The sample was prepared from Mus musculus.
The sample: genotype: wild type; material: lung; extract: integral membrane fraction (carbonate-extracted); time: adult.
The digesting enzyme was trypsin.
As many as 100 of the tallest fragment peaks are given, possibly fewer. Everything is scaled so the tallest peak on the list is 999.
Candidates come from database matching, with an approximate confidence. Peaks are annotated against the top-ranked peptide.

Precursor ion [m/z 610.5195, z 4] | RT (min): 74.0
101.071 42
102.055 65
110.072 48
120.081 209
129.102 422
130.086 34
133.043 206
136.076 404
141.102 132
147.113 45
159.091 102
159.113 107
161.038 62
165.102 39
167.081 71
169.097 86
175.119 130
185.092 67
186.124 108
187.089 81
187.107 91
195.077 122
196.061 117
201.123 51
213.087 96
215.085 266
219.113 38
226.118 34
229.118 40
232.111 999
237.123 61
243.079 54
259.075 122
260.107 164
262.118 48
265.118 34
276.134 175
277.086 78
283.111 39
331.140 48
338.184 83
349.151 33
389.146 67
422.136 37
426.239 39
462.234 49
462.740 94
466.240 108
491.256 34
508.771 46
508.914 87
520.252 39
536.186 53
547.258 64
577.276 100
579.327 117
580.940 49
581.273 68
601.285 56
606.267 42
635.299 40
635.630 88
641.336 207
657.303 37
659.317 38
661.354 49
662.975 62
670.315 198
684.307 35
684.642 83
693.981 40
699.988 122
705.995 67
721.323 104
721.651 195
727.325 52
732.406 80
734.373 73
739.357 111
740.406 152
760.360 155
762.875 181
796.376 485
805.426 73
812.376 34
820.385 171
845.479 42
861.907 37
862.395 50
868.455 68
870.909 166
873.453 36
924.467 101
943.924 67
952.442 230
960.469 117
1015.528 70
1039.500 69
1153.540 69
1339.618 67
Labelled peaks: 101.071 imm. Q | 102.055 imm. E | 133.043 a1 | 136.076 imm. Y | 159.091 imm. W | 175.119 y1 | 186.124 int. GK | 201.123 int. VE-CO | 229.118 int. VE | 232.111 a2 | 237.123 int. YT-CO | 259.075 int. EM(+15.99)-H2O | 260.107 b2 | 265.118 int. YT | 277.086 int. EM(+15.99) | 338.184 y2 | 389.146 b3 | 462.740 y7^2+ | 466.240 y3 | 508.914 y12^3+ | 520.252 y8^2+ | 536.186 b4 | 547.258 y13^3+ | 577.276 y9^2+ | 579.327 y4 | 580.940 y14^3+ | 581.273 y14^3+ iso1 | 606.267 precursor-NH3^4+ | 635.299 y15^3+ | 635.630 y15^3+ iso1 | 670.315 y10^2+ | 684.307 y16^3+ | 684.642 y16^3+ iso1 | 727.325 y17^3+ | 734.373 y11^2+ | 739.357 y5 | 762.875 y12^2+ | 796.376 y6 | 820.385 y13^2+ | 861.907 y14-H2O^2+ | 862.395 y14-NH3^2+ | 870.909 y14^2+ | 924.467 y7 | 943.924 y15-NH3^2+ | 952.442 y15^2+ | 1039.500 y8 | 1153.540 y9 | 1339.618 y10
Leading candidate: C(+57.02)VEM(+15.99)YTDGKWNDKGC(+57.02)LQYR
Estimated confidence: 99%
Chemical formula: C103H155N29O34S3
Precursor error: +1.5 ppm
Bond coverage: 17 of 18
From protein: Pulmonary surfactant-associated protein A (Sftpa1, P35242)
Organism: Mus musculus
Likely also present: FNSITSAYYR/2 at m/z 611.30, with 262.118 b2 | 349.151 b3 | 462.234 b4 | 659.317 y5 | 760.360 y6 | 873.453 y7